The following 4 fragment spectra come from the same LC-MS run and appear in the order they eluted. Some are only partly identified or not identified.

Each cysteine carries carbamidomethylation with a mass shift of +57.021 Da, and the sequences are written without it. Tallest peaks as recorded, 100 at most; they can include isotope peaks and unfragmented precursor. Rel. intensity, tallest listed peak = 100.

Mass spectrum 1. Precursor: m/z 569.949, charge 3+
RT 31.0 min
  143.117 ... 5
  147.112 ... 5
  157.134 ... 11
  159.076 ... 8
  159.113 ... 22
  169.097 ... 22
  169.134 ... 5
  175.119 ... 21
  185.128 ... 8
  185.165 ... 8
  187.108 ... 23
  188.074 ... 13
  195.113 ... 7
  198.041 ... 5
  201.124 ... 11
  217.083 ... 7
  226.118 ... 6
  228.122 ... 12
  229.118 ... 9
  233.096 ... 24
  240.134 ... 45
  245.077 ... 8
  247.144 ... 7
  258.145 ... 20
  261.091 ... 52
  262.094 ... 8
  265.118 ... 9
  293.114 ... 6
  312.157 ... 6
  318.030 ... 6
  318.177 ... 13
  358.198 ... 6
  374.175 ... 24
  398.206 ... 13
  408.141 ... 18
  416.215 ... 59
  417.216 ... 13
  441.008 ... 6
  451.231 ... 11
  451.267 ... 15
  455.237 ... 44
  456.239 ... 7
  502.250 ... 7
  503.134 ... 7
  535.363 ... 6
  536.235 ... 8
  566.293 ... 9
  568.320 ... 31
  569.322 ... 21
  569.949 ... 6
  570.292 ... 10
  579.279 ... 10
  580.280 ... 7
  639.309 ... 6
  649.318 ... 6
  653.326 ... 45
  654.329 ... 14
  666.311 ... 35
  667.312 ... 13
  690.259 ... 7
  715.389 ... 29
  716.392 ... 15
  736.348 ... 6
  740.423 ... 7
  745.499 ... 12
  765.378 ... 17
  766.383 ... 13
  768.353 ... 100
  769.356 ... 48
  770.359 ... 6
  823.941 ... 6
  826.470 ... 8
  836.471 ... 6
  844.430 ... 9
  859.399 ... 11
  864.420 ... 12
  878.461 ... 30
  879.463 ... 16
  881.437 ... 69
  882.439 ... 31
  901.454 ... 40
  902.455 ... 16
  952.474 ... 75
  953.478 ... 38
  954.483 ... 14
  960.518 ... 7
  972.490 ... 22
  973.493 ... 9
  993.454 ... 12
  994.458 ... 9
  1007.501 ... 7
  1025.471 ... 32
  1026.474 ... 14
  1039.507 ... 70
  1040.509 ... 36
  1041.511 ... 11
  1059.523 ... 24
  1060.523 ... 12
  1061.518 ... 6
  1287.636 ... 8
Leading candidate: KYEDISAGEFLHE[+14.0157]R (90%)
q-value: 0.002 | Observed mass: 1706.825 Da
Fragment ions:
175.119,y1
228.122,y3(2+)
318.177,y2
358.198,y5(2+)
408.141,internal YED
451.231,y7(2+)
455.237,y3
456.239,y3 isotope
536.235,b4
568.320,y4
569.322,y4 isotope
569.949,p(3+)
649.318,b5
715.389,y5
716.392,y5 isotope
736.348,b6
844.430,y6
901.454,y7
902.455,y7 isotope
972.490,y8
973.493,y8 isotope
993.454,b9
994.458,b9 isotope
1059.523,y9
1060.523,y9 isotope
1061.518,y9 2nd isotope
1287.636,y11

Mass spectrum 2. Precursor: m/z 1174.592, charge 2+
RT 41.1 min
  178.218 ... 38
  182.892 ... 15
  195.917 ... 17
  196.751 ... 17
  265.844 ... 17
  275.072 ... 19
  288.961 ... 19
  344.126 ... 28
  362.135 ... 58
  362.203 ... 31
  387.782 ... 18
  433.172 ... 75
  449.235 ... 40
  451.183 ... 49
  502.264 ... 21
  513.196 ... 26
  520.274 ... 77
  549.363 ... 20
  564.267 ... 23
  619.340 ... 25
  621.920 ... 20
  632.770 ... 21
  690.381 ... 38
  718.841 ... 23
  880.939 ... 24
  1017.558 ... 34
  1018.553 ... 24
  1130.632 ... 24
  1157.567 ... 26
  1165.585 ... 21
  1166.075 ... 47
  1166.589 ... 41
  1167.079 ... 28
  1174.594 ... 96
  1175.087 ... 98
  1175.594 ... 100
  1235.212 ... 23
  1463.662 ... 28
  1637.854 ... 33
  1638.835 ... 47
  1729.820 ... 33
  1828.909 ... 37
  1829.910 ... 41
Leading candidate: [+42.0106]-YSSALFGYNNRFPVAVASNTK (40%)
Observed mass: 2347.169 Da
Fragment ions:
362.135,b3-H2O
362.203,y3
433.172,b4-H2O
449.235,y4
451.183,b4
502.264,y5-H2O
520.274,y5
564.267,b5
619.340,y6
690.381,y7
1165.585,p-H2O(2+)
1166.075,p-NH3(2+)
1174.594,p(2+)
1175.087,p(2+) isotope
1175.594,p(2+) 2nd isotope
1637.854,y15
1729.820,b15
1828.909,b16
1829.910,b16 isotope

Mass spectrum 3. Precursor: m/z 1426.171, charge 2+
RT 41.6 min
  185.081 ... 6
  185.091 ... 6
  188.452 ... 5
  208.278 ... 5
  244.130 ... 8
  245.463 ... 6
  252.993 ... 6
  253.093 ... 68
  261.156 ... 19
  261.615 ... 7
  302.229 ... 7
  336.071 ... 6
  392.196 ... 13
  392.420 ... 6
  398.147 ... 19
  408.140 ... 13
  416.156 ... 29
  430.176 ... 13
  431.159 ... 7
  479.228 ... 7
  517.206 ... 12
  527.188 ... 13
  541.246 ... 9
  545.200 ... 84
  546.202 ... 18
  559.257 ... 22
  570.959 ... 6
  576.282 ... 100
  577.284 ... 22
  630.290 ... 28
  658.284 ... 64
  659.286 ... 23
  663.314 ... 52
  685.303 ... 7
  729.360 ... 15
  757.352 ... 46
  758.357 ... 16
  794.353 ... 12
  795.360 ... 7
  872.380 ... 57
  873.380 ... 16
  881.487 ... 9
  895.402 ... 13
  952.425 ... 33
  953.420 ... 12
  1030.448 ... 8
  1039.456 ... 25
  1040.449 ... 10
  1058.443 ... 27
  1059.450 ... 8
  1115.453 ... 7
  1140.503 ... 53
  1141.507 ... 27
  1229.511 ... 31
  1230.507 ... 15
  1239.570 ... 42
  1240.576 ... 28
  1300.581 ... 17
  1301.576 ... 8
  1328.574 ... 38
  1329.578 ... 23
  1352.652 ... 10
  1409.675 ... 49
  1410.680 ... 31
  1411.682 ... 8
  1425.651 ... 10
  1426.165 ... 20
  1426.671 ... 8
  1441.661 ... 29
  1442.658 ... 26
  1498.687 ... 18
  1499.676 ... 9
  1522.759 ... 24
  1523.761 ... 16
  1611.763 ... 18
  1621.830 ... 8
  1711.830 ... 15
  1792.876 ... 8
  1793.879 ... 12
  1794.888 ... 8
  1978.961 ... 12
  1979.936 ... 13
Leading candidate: HDYEIVDGEGNVIGIVTSGTMSPSMNK selected as M+1 (99%)
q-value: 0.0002 | Observed mass: 2850.327 Da (M+1 peak)
Fragment ions:
185.091,internal SP
244.130,y2-NH3
253.093,b2
261.156,y2
392.196,y3
398.147,b3-H2O
408.140,internal DYE
416.156,b3
430.176,internal PSMN
479.228,y4
517.206,a4
527.188,b4-H2O
545.200,b4
546.202,b4 isotope
559.257,y5-NH3
576.282,y5
577.284,y5 isotope
630.290,a5
658.284,b5
659.286,b5 isotope
663.314,y6
729.360,a6
757.352,b6
758.357,b6 isotope
794.353,y7
795.360,y7 isotope
872.380,b7
873.380,b7 isotope
895.402,y8
952.425,y9
953.420,y9 isotope
1030.448,a9
1039.456,y10
1058.443,b9
1059.450,b9 isotope
1140.503,y11
1141.507,y11 isotope
1229.511,b11
1230.507,b11 isotope
1239.570,y12
1240.576,y12 isotope
1300.581,a12
1301.576,a12 isotope
1328.574,b12
1329.578,b12 isotope
1352.652,y13
1409.675,y14
1410.680,y14 isotope
1411.682,y14 2nd isotope
1441.661,b13
1442.658,b13 isotope
1498.687,b14
1522.759,y15
1523.761,y15 isotope
1611.763,b15
1621.830,y16
1793.879,b17-H2O
1794.888,b17-H2O isotope
1978.961,y20

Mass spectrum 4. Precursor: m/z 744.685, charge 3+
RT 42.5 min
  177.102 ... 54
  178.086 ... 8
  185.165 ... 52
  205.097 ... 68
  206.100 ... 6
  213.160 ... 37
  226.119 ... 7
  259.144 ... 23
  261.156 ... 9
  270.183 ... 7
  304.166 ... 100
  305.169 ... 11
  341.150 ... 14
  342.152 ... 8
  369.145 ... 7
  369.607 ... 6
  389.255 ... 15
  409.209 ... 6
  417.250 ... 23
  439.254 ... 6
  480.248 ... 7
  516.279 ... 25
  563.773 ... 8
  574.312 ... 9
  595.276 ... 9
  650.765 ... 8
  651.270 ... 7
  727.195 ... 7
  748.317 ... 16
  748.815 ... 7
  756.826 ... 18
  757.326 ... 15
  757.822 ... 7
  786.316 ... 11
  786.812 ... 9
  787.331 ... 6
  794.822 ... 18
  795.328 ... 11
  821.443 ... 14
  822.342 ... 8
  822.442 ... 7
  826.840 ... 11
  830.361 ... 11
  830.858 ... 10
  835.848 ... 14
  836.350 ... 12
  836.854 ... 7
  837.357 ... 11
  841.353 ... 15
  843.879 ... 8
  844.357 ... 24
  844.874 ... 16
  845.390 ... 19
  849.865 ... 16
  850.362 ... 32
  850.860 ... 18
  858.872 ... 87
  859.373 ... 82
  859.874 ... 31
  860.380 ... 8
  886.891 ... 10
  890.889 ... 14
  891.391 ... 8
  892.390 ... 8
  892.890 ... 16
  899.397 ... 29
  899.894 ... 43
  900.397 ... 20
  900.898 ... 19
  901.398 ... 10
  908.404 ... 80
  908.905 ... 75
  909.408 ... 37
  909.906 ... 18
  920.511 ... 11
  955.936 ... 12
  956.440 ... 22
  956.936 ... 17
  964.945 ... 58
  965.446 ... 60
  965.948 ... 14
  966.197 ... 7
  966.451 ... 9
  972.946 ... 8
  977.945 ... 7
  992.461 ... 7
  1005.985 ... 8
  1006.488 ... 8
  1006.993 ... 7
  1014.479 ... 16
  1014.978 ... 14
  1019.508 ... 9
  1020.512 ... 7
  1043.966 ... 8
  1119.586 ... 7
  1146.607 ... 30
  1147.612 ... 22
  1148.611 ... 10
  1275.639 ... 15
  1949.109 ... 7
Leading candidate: GFVIVGFPANNFASQEPGTNK and a calcium ion in place of two protons (+37.947 Da), position not fixed by the fragments (40%)
Observed mass: 2231.033 Da
Fragment ions:
177.102,a2
185.165,internal VI-CO
205.097,b2
206.100,b2 isotope
213.160,internal VI
261.156,y2
270.183,internal IVG
304.166,b3
305.169,b3 isotope
389.255,a4
417.250,b4
516.279,y5
748.317,y14-NH3(2+)
748.815,y14-NH3(2+) isotope
756.826,y14(2+)
757.326,y14(2+) isotope
757.822,y14(2+) 2nd isotope
830.361,y15(2+)
830.858,y15(2+) isotope
849.865,y16-H2O(2+)
850.362,y16-NH3(2+)
850.860,y16-NH3(2+) isotope
858.872,y16(2+)
859.373,y16(2+) isotope
859.874,y16(2+) 2nd isotope
860.380,y16(2+) 3rd isotope
899.397,y17-H2O(2+)
899.894,y17-NH3(2+)
900.397,y17-NH3(2+) isotope
900.898,y17-NH3(2+) 2nd isotope
901.398,y17-NH3(2+) 3rd isotope
908.404,y17(2+)
908.905,y17(2+) isotope
909.408,y17(2+) 2nd isotope
909.906,y17(2+) 3rd isotope
955.936,y18-H2O(2+)
956.440,y18-NH3(2+)
956.936,y18-NH3(2+) isotope
964.945,y18(2+)
965.446,y18(2+) isotope
965.948,y18(2+) 2nd isotope
966.451,y18(2+) 3rd isotope
1014.479,y19(2+)
1014.978,y19(2+) isotope

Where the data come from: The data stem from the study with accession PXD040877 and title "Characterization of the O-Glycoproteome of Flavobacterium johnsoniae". The sample under study is from Flavobacterium johnsoniae UW101. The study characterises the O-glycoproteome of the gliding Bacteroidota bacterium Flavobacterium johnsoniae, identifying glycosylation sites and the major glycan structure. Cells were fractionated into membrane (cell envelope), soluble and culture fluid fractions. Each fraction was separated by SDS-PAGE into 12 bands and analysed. The sample: strain: UW101; extract: SDS-PAGE gel bands, trypsin digest. Peptides were produced with trypsin as the protease. MS used: Orbitrap Fusion Lumos.